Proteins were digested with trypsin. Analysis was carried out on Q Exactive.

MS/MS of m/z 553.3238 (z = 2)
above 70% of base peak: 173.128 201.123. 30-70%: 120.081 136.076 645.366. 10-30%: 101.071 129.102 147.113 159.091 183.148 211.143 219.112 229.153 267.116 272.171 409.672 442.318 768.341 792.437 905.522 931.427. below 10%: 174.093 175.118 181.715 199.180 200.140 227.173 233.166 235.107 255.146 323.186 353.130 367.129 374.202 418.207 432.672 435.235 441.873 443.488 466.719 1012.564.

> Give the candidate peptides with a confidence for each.
TVLFPLYPR (confidence 0.99)

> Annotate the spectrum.
120.081 -> imm(F) | 136.076 -> imm(Y) | 173.128 -> a2 | 175.118 -> y1 | 183.148 -> internal-PL-CO | 201.123 -> b2 | 211.143 -> internal-PL | 255.146 -> y2-NH3 | 272.171 -> y2 | 323.186 -> y5++ | 418.207 -> y3-NH3 | 435.235 -> y3 | 645.366 -> y5 | 792.437 -> y6 | 905.522 -> y7

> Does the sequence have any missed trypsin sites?
None were missed.

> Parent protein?
DegT/DnrJ/EryC1/StrS aminotransferase (HMPREF9195_01883, A0AA87NLL1, Treponema medium), residues 315 to 323.